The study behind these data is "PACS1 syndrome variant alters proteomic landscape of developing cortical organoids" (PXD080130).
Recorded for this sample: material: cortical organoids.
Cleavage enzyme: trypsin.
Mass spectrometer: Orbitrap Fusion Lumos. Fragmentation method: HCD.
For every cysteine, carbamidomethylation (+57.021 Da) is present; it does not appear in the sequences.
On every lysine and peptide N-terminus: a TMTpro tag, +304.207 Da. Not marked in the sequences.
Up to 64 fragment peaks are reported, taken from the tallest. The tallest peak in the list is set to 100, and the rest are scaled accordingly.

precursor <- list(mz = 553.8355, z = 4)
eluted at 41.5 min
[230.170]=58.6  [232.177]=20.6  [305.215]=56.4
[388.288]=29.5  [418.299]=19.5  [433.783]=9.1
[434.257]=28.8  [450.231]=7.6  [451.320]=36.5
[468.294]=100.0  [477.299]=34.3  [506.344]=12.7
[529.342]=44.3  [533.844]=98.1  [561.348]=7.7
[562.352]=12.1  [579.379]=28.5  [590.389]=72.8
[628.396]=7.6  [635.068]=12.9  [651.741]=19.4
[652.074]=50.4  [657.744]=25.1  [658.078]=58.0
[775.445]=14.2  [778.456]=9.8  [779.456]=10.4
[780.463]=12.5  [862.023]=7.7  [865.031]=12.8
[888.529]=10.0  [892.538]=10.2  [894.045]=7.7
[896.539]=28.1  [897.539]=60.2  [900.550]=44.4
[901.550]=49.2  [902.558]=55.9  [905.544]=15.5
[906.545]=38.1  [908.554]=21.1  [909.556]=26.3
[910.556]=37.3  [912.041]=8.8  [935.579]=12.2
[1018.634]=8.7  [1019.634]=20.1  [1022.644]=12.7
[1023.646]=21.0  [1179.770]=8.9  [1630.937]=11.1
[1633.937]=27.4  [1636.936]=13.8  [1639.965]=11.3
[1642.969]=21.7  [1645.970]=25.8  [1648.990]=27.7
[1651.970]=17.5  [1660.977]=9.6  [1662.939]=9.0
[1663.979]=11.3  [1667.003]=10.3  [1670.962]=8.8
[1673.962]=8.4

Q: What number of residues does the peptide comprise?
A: Its length is 8 residues.

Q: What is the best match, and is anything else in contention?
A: EKS[Phospho]PAKQK
Conf.: confident
Alternative assignments: nothing close

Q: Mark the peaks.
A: 468.294 (b3-H3PO4++), 590.389 (y5++), 305.215 (intact tag), 529.342 (parent-H3PO4++++), 451.320 (y1+), 434.257 (b1+), 579.379 (y2+), 1633.937 (b6+), 506.344 (y3++), 935.579 (b3-H3PO4+), 562.352 (y2-NH3+), 433.783 (b2++), 1179.770 (y5+)

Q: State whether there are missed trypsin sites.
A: 2 missed, following K2 and K6.

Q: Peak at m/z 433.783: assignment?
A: The ion b2++ accounts for m/z 433.783: the first 2 residues (EK), charge 2+.

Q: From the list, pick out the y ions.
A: y1, y2, y3 and y5.

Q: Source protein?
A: Pre-mRNA-splicing factor CWC22 homolog (CWC22, Q9HCG8), residues 901 to 908.